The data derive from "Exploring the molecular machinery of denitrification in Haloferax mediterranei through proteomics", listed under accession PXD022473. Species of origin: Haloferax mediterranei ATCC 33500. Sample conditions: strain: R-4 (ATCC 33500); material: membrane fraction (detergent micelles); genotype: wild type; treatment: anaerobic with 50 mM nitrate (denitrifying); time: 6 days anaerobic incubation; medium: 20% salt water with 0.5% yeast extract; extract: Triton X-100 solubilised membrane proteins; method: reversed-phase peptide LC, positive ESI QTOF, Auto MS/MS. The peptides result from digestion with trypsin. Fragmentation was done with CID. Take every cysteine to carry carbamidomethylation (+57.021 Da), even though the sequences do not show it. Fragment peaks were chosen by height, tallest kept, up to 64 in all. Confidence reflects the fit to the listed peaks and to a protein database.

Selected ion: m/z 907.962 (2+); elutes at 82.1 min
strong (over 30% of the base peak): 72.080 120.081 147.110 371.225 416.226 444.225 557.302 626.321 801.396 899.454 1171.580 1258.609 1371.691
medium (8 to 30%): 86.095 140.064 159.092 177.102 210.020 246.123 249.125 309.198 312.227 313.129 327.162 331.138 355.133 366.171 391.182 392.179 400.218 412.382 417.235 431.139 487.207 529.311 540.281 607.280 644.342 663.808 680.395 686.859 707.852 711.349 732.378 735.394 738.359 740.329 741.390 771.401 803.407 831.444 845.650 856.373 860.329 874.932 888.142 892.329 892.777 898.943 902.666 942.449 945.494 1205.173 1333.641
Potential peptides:
1. WSGILSPENVEIVDEK (confidence 99%)
Mods: none
Chemical formula: C81H127N19O28
Monoisotopic mass: 1813.9098 Da
Explained intensity: 55%
Bonds covered: 11 of 15
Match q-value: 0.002
Precursor neutral mass: 1813.909 Da
Residues whose order the peaks leave open: W1-S2, E11-V13, D14-E15
Ions assigned:
72.080: immonium V
86.095: immonium L/I
147.110: y1
159.092: immonium W
246.123: a2
313.129: b3-H2O
331.138: b3
371.225: int SGIL
391.182: y3
416.226: a4
444.225: b4
529.311: a5
557.302: b5
626.321: b6-H2O
644.342: b6
732.378: y6
741.390: b7
771.401: y14^2
831.444: y7
898.943: parent-H2O^2
899.454: parent-NH3^2
945.494: y8
1171.580: y10
1258.609: y11
1371.691: y12